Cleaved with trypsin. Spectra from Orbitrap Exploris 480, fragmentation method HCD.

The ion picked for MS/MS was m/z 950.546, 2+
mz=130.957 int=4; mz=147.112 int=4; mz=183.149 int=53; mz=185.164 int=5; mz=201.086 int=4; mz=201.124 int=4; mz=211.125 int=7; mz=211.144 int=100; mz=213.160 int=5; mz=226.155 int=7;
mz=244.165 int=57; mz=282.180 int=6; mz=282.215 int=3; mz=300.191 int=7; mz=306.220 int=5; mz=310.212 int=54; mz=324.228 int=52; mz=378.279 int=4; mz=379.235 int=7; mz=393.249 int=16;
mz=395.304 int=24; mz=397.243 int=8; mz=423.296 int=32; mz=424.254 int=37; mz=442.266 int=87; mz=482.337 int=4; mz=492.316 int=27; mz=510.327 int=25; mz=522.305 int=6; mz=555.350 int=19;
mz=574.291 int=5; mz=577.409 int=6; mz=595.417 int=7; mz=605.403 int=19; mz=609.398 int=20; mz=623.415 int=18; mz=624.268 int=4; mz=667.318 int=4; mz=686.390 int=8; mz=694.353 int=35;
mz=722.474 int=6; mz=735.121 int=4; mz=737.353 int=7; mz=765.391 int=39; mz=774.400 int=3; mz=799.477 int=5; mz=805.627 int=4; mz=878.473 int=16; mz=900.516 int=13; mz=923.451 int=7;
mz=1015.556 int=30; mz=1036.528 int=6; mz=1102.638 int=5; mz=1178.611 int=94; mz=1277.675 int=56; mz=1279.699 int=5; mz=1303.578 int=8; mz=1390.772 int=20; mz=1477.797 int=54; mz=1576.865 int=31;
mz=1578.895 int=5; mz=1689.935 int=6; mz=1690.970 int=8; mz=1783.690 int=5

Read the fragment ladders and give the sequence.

With m/z 950.546 and charge 2+, the precursor has a neutral mass of 1899.077 Da.

For the y series, read from the C-terminus and start from water plus a proton (19.018):
y1 147.112: +128.094 = K
y2 244.165: +97.053 = P
y4 442.266: +198.101 = possibly P + T
y5 555.350: +113.084 = L/I
y6 686.390: +131.040 = M
y7 799.477: +113.087 = L/I
y8 900.516: +101.039 = T
y9 1015.556: +115.040 = D
y10 1178.611: +163.055 = Y
y11 1277.675: +99.064 = V
y12 1390.772: +113.097 = L/I
y13 1477.797: +87.025 = S
y14 1576.865: +99.068 = V
y15 1689.935: +113.070 = L/I
How far from the last y ion to MH+? 210.15 = possibly L/I + P

In the b series, reading runs from the N-terminus and begins at a proton (1.007):
b2 211.144: +210.137 = possibly L/I + P
b3 324.228: +113.084 = L/I
b4 423.296: +99.068 = V
b5 510.327: +87.031 = S
b6 623.415: +113.088 = L/I
b7 722.474: +99.059 = V

Together the steps give [210.137 Da]LVSLVYDTLML[198.101 Da]PK, with each open stretch written as its mass. I and L are not distinguished.

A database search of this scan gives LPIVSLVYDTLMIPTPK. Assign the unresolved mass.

LP accounts for the 210.137 gap (calc. 210.137).
PT accounts for the 198.101 gap (calc. 198.100).
Calculated mass 1899.079 Da; observed 1899.077 Da.

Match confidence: confident, 99%
Peak assignments:
m/z 147.112: y1
m/z 244.165: y2
m/z 442.266: y4
m/z 555.350: y5
m/z 686.390: y6
m/z 799.477: y7
m/z 900.516: y8
m/z 1015.556: y9
m/z 1178.611: y10
m/z 1277.675: y11
m/z 1390.772: y12
m/z 1477.797: y13
m/z 1576.865: y14
m/z 1689.935: y15
m/z 211.144: b2
m/z 324.228: b3
m/z 423.296: b4
m/z 510.327: b5
m/z 623.415: b6
m/z 722.474: b7
m/z 226.155: y2-H2O
m/z 424.254: y4-H2O
m/z 306.220: b3-H2O
m/z 492.316: b5-H2O
m/z 605.403: b6-H2O
m/z 183.149: a2
m/z 395.304: a4
m/z 482.337: a5
m/z 595.417: a6
m/z 185.164: int IV-CO
m/z 201.124: int SL
m/z 213.160: int IV
m/z 282.180: int IVS-H2O
m/z 300.191: int IVS
m/z 310.212: int PIV
m/z 397.243: int PIVS
m/z 609.398: int PIVSLV